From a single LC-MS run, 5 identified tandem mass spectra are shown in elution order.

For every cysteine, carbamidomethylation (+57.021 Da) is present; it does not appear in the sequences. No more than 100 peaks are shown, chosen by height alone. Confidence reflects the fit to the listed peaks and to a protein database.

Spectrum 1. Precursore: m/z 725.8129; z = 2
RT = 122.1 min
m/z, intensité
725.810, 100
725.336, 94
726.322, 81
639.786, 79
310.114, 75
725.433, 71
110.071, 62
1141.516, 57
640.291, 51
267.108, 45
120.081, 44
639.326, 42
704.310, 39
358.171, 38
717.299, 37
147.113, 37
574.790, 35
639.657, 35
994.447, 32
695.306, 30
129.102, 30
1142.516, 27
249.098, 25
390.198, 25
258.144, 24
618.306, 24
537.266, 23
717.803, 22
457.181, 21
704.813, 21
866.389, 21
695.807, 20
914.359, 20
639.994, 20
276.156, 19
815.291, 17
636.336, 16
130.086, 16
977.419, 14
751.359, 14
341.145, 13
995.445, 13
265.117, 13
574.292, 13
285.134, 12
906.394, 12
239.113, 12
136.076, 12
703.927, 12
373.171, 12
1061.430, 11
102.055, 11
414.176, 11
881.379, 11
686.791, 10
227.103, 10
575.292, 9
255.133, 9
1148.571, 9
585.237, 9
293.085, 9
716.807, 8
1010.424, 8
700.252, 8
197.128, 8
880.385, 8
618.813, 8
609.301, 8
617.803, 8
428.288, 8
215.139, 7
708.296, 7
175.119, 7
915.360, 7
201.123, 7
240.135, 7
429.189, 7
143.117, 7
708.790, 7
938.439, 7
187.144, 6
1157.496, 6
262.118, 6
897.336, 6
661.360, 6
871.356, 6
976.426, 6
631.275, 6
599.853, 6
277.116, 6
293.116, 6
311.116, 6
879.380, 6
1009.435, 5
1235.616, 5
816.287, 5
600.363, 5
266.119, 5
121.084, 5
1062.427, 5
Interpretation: [Carbamyl]-EHFQDDVFNEK
Estimated confidence: confident, 99%
Mods: carbamylation on the N-terminus
Theoretical neutral mass: 1449.6161 Da
Matched intensity: 51%
Neutral mass: 1449.611 Da
Fragment assignments:
725.81  precursor 2+
639.79  y10 2+
310.11  b2
110.07  imm H
1141.52  y9
640.29  y10 2+ 13C
120.08  imm F
717.30  precursor-NH3 2+
147.11  y1
994.45  y8
129.10  y1-H2O
1142.52  y9 13C
390.20  y3
258.14  y2-H2O
537.27  y4
717.80  precursor-NH3 2+ 13C
457.18  b3
866.39  y7
914.36  b7
276.16  y2
815.29  b6
636.34  y5
130.09  y1-NH3
977.42  y8-NH3
751.36  y6
995.45  y8 13C
285.13  HF internal
373.17  y3-NH3
1061.43  b8
102.06  imm E
585.24  b4
716.81  precursor-H2O 2+
915.36  b7 13C
429.19  a3
262.12  FN internal
897.34  b7-NH3
976.43  y8-H2O
631.28  y10-NH3 2+
311.12  b2 13C
816.29  b6 13C
121.08  imm F 13C
1062.43  b8 13C

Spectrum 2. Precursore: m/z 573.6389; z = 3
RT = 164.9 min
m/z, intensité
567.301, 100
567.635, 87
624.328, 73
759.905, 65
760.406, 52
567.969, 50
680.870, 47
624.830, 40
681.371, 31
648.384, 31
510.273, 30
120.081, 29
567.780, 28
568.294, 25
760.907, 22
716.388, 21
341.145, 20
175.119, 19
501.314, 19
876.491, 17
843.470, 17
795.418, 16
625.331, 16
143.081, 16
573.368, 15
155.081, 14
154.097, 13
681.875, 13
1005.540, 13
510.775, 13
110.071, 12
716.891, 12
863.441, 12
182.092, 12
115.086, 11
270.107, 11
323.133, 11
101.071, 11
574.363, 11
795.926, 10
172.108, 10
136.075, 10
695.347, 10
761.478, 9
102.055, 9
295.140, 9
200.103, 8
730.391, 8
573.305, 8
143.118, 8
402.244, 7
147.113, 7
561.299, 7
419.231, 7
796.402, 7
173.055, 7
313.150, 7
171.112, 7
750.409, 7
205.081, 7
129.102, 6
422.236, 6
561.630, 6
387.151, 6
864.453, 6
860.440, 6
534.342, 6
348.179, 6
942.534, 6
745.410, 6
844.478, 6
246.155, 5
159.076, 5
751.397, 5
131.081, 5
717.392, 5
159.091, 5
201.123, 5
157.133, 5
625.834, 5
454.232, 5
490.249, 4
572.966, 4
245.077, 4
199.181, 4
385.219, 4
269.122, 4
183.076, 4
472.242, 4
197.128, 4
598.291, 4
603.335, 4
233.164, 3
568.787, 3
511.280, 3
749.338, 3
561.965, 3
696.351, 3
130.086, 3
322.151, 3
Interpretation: QASALIDRPAPFFER selected as M+1
Estimated confidence: fairly confident, 90%
Mods: none
Theoretical neutral mass: 1716.8948 Da
Matched intensity: 69%
Neutral mass: 1717.895 Da (M+1 peak)
Fragment assignments:
567.30  precursor-H2O 3+
567.64  precursor-H2O 3+ 13C
624.33  y10 2+
759.91  y13 2+
760.41  y13 2+ 13C
567.97  precursor-H2O 3+ 13C2
680.87  y11 2+
624.83  y10 2+ 13C
681.37  y11 2+ 13C
510.27  y8 2+
120.08  imm F
567.78  y9 2+
760.91  y13 2+ 13C2
716.39  y12 2+
341.15  b4-NH3
175.12  y1
795.42  y14 2+
625.33  y10 2+ 13C2
681.88  y11 2+ 13C2
1005.54  b10-H2O
510.78  y8 2+ 13C
716.89  y12 2+ 13C
863.44  y7
182.09  b2-H2O
270.11  b3-NH3
101.07  a1
795.93  y14 2+ 13C
172.11  a2
695.35  y5
102.06  imm E
200.10  b2
573.31  precursor 3+
419.23  b8-H2O 2+
864.45  y7 13C
348.18  y5 2+
159.08  AS internal
751.40  y13-NH3 2+
131.08  AS-CO internal
717.39  y12 2+ 13C2
625.83  y10 2+ 13C3
454.23  b5-NH3
385.22  IDR internal
269.12  b3-H2O
183.08  b2-NH3
598.29  y4
511.28  y8 2+ 13C2
696.35  y5 13C

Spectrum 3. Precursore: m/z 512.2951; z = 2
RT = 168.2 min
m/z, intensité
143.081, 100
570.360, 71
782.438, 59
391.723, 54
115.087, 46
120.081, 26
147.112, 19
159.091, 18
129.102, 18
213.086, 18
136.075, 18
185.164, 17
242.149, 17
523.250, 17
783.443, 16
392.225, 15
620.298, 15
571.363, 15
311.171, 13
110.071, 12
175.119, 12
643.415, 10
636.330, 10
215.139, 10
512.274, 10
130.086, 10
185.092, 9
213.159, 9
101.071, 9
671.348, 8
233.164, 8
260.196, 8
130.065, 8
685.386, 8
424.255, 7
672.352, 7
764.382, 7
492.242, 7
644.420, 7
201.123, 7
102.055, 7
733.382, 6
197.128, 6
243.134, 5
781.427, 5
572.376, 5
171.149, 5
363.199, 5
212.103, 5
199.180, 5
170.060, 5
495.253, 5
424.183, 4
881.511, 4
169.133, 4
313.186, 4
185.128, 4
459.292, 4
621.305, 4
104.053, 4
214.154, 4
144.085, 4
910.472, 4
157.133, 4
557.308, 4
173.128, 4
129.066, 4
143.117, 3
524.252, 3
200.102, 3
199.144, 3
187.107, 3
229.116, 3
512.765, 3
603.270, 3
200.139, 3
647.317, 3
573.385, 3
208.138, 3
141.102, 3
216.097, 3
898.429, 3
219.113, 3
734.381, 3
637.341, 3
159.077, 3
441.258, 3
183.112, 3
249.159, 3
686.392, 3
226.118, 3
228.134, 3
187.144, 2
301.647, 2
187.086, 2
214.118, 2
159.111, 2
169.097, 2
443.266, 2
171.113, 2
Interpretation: [Carbamyl]-VVPDPNVIK
Estimated confidence: confident, 99%
Mods: carbamylation on the N-terminus
Theoretical neutral mass: 1022.5760 Da
Matched intensity: 62%
Neutral mass: 1022.576 Da
Fragment assignments:
143.08  b1
570.36  y5
782.44  y7
391.72  y7 2+
115.09  a1
147.11  y1
129.10  y1-H2O
213.09  PD internal
185.16  VI-CO internal
242.15  b2
523.25  PDPNV internal
783.44  y7 13C
392.23  y7 2+ 13C
571.36  y5 13C
311.17  PNV internal
636.33  PDPNVI internal
130.09  y1-NH3
185.09  PD-CO internal
213.16  VI internal
260.20  y2
685.39  y6
424.26  PNVI internal
197.13  VP internal
212.10  PN internal
424.18  PDPN internal
881.51  y8
169.13  VP-CO internal
214.15  a2
144.09  b1 13C
524.25  PDPNV internal 13C
647.32  b6-H2O
441.26  y8 2+
686.39  y6 13C
214.12  NV internal

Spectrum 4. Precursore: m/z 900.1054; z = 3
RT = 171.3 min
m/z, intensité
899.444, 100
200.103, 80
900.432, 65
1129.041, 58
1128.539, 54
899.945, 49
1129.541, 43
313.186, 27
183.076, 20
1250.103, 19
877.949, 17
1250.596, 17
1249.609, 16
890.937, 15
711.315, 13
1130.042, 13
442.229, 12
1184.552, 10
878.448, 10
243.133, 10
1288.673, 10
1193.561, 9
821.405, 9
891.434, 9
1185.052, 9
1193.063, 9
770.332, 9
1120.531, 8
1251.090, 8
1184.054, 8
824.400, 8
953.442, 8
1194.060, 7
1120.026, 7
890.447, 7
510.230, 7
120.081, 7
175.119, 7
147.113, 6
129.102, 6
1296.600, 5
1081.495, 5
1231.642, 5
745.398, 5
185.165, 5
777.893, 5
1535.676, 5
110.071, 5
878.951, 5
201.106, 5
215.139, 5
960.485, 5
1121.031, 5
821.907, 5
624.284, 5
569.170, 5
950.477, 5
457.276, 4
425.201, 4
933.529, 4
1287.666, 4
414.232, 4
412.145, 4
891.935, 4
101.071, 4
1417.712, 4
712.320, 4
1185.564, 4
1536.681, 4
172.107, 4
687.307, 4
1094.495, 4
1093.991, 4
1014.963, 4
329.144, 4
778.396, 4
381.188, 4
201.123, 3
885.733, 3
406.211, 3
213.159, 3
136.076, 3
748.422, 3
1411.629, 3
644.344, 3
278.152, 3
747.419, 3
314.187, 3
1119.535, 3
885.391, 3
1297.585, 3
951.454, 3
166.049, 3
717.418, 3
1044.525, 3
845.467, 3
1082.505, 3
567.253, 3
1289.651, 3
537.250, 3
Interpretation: AQLEPLQQHLQDSQQEISSMQMK selected as M+1
Estimated confidence: fairly confident, 90%
Mods: none
Theoretical neutral mass: 2696.2898 Da
Matched intensity: 56%
Neutral mass: 2697.294 Da (M+1 peak)
Fragment assignments:
200.10  b2
1129.04  y19 2+ 13C
1128.54  y19 2+
1129.54  y19 2+ 13C2
313.19  b3
183.08  b2-NH3
1250.10  y21 2+ 13C
1250.60  y21 2+ 13C2
1249.61  y21 2+
711.32  y6
1130.04  y19 2+ 13C3
442.23  b4
1184.55  y20-H2O 2+ 13C
243.13  LE internal
1193.56  y20 2+ 13C
1185.05  y20-H2O 2+ 13C2
1193.06  y20 2+
770.33  y13 2+
1120.53  y19-NH3 2+ 13C
1251.09  y21 2+ 13C3
1184.05  y20-H2O 2+
824.40  y7
953.44  y8
1194.06  y20 2+ 13C2
1120.03  y19-NH3 2+
147.11  y1
129.10  y1-H2O
1296.60  y11
1081.50  y9
110.07  imm H
201.11  b2 13C
215.14  LE-CO internal
1121.03  y19-NH3 2+ 13C2
624.28  y5
425.20  b4-NH3
414.23  a4
101.07  imm Q
712.32  y6 13C
1185.56  y20-H2O 2+ 13C3
172.11  a2
1014.96  y17-NH3 2+
201.12  IS internal
406.21  y3
1411.63  y12
278.15  y2
314.19  b3 13C
1119.54  y19-H2O 2+
1082.51  y9 13C
537.25  y4

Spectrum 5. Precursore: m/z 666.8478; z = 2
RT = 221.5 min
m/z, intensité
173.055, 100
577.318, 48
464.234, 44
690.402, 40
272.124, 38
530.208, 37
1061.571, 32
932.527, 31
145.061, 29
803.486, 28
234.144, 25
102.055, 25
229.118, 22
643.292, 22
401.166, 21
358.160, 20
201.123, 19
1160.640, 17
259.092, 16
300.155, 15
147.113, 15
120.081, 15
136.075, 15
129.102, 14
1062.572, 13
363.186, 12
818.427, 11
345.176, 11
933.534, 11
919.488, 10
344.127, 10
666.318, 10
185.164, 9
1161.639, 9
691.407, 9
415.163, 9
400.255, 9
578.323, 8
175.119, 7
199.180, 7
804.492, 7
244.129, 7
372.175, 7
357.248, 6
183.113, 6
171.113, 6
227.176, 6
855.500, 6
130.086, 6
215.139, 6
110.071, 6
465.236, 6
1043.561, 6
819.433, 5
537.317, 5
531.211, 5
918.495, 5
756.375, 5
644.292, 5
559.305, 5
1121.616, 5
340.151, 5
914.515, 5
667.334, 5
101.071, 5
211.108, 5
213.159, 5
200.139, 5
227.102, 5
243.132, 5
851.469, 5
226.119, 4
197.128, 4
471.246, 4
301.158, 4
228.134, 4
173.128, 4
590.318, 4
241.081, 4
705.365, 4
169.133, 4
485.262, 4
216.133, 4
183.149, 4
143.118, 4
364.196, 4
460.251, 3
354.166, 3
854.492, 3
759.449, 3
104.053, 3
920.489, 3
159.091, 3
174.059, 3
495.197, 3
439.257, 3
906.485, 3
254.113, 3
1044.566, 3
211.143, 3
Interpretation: [Carbamyl]-EVEELILTESK
Estimated confidence: confident, 99%
Mods: carbamylation on the N-terminus
Theoretical neutral mass: 1331.6820 Da
Matched intensity: 76%
Neutral mass: 1331.681 Da
Fragment assignments:
173.06  b1
577.32  y5
464.23  y4
690.40  y6
272.12  b2
530.21  b4
1061.57  y9
932.53  y8
145.06  a1
803.49  y7
234.14  y2
102.06  imm E
229.12  VE internal
643.29  b5
401.17  b3
358.16  VEE internal
201.12  VE-CO internal
1160.64  y10
259.09  EE internal
147.11  y1
129.10  y1-H2O
1062.57  y9 13C
363.19  y3
345.18  y3-H2O
933.53  y8 13C
1161.64  y10 13C
691.41  y6 13C
578.32  y5 13C
199.18  LI-CO internal
804.49  y7 13C
244.13  a2
372.18  EEL internal
227.18  LI internal
130.09  y1-NH3
215.14  LT internal
465.24  y4 13C
1043.56  y9-H2O
531.21  b4 13C
756.38  b6
644.29  b5 13C
559.31  y5-H2O
340.15  VEE-H2O internal
914.52  y8-H2O
211.11  VE-H2O internal
243.13  EL internal
197.13  LT-H2O internal
471.25  VEEL internal
241.08  EE-H2O internal
485.26  EELI internal
216.13  y2-H2O
354.17  EEL-H2O internal
174.06  b1 13C
254.11  b2-H2O
1044.57  y9-H2O 13C

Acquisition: Sample: Homo sapiens. The sample: material: cell line; strain: 59M. The digesting enzyme was trypsin. Fragmentation technique: HCD.